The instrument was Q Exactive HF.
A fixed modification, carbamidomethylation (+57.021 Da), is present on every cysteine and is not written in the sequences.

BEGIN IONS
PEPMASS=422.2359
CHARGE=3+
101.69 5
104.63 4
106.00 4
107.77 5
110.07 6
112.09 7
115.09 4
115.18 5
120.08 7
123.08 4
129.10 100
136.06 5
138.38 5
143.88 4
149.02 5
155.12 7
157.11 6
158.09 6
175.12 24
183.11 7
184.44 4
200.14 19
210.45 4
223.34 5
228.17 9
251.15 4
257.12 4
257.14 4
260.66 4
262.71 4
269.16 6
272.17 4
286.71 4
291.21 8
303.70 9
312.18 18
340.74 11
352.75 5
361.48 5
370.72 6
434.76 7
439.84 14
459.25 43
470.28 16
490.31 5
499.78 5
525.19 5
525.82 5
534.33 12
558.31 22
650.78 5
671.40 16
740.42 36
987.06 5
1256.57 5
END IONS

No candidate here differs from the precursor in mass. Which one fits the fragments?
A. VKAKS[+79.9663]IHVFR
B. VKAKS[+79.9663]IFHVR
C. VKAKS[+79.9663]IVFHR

Choose C, VKAKS[+79.9663]IVFHR.

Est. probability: 0.99
Fragment assignments:
ion	m/z
immonium H	110.07
immonium R-NH3	112.09
immonium F	120.08
y1-H2O	157.11
y1-NH3	158.09
y1	175.12
internal KA	200.14
b2	228.17
y2	312.18
y6-H3PO4++	370.72
y7-H3PO4++	434.76
y3	459.25
y8-H3PO4++	470.28
y9-H3PO4++	534.33
y4	558.31
y5	671.40
y6-H3PO4	740.42